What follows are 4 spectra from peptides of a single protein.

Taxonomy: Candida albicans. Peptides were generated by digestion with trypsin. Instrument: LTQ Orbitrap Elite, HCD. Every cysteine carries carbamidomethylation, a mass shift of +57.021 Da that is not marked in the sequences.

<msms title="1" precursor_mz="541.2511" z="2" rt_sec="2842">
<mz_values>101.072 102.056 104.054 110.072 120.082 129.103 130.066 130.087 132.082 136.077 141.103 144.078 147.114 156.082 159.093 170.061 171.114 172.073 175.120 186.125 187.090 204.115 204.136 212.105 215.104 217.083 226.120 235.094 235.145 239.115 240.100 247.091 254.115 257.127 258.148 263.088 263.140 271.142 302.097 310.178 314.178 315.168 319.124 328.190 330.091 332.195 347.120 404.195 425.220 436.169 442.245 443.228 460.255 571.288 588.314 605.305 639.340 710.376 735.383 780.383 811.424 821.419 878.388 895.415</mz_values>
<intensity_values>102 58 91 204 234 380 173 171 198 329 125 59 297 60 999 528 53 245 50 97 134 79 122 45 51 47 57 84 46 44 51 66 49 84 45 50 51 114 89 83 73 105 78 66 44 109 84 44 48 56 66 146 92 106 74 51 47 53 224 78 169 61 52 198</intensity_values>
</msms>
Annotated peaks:
| m/z | ion |
|---|---|
| 101.07 | immonium Q |
| 120.08 | immonium F |
| 129.10 | y1-H2O |
| 130.09 | y1-NH3 |
| 147.11 | y1 |
| 159.09 | immonium W |
| 186.13 | y2-H2O |
| 204.14 | y2 |
| 315.17 | y3-NH3 |
| 319.12 | a2 |
| 332.20 | y3 |
| 347.12 | b2 |
| 404.20 | int FQQ |
| 436.17 | int CFQ |
| 442.25 | y4-H2O |
| 443.23 | y4-NH3 |
| 460.26 | y4 |
| 571.29 | y5-NH3 |
| 588.31 | y5 |
| 735.38 | y6 |
| 878.39 | y7-NH3 |
| 895.42 | y7 |
Call: WCFQQQGK - very strong, 99%
Probably mixed in: NGVTASELYK [z=2] - b2 172.07, b3 271.14, y2 310.18, y5 639.34, y6 710.38, y7 811.42

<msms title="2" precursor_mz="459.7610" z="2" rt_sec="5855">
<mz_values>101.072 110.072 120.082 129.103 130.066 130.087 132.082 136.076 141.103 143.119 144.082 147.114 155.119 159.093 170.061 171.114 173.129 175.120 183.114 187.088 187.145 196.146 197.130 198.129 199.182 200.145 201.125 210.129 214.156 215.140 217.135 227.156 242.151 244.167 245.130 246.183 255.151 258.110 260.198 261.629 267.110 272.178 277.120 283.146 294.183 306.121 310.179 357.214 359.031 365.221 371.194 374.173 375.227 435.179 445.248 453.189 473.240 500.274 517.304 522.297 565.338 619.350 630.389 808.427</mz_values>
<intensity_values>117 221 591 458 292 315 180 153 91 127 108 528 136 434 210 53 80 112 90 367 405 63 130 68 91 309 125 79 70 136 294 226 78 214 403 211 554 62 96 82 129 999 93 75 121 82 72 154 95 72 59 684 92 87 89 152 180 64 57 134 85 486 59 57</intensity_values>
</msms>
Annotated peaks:
| m/z | ion |
|---|---|
| 120.08 | immonium F |
| 129.10 | y1-H2O |
| 130.09 | y1-NH3 |
| 147.11 | y1 |
| 159.09 | immonium W |
| 246.18 | y2 |
| 272.18 | a2 |
| 310.18 | y5^2 |
| 357.21 | y3-H2O |
| 374.17 | int PFE |
| 375.23 | y3 |
| 473.24 | int PFEV |
| 522.30 | y4 |
| 619.35 | y5 |
Call: WIPFEVK - very strong, 99%

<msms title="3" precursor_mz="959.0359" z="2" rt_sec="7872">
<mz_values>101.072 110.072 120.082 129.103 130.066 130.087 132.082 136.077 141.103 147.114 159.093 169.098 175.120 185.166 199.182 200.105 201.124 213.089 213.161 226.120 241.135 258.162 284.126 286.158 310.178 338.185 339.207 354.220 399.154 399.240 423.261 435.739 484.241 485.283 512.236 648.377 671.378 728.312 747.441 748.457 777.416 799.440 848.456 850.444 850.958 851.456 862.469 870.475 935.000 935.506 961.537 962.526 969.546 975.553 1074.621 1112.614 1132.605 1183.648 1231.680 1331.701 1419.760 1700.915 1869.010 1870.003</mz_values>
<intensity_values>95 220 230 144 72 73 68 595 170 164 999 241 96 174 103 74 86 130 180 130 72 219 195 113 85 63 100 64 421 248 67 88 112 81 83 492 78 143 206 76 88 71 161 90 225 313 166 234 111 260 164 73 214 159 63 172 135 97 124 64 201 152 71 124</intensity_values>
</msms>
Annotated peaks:
| m/z | ion |
|---|---|
| 101.07 | immonium Q |
| 129.10 | y1-H2O |
| 130.09 | y1-NH3 |
| 136.08 | immonium Y |
| 147.11 | y1 |
| 159.09 | immonium W |
| 185.17 | a2 |
| 213.16 | b2 |
| 310.18 | y2 |
| 339.21 | int PQL |
| 399.24 | b3 |
| 423.26 | y3 |
| 648.38 | y5 |
| 777.42 | y6 |
| 848.46 | y7 |
| 961.54 | y8 |
| 1074.62 | y9 |
| 1419.76 | y13 |
Call: LVWVGSNSLLAEPQLYK - very strong, 99%

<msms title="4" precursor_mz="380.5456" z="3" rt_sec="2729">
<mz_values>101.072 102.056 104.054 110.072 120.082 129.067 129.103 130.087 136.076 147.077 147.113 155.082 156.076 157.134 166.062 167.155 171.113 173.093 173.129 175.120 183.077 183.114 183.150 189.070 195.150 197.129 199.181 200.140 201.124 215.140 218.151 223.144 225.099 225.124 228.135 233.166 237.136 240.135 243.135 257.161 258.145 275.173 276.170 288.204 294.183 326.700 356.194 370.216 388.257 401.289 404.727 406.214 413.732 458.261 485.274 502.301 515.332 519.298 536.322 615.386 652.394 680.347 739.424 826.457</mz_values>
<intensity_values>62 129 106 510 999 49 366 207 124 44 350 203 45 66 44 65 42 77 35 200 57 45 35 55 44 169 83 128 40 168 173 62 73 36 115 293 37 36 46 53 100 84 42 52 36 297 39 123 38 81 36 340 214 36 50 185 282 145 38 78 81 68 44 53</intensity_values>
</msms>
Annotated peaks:
| m/z | ion |
|---|---|
| 102.06 | a1 |
| 110.07 | immonium H |
| 173.09 | a2 |
| 175.12 | y1 |
| 183.08 | b2-H2O |
| 288.20 | y2 |
| 326.70 | y5^2 |
| 370.22 | y6^2 |
| 401.29 | y3 |
| 404.73 | y7-H2O^2 |
| 413.73 | y7^2 |
| 515.33 | y4 |
| 652.39 | y5 |
| 739.42 | y6 |
| 826.46 | y7 |
Call: EALSSHNLLR - very strong, 99%

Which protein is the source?
Dolichyl-diphosphooligosaccharide--protein glycosyltransferase subunit WBP1 (WBP1, A0A1D8PF22).

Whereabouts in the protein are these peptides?
EALSSHNLLR (98-107), LVWVGSNSLLAEPQLYK (238-254), WCFQQQGK (255-262), WIPFEVK (304-310).

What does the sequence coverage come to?
42 of the 437 residues, or 10%.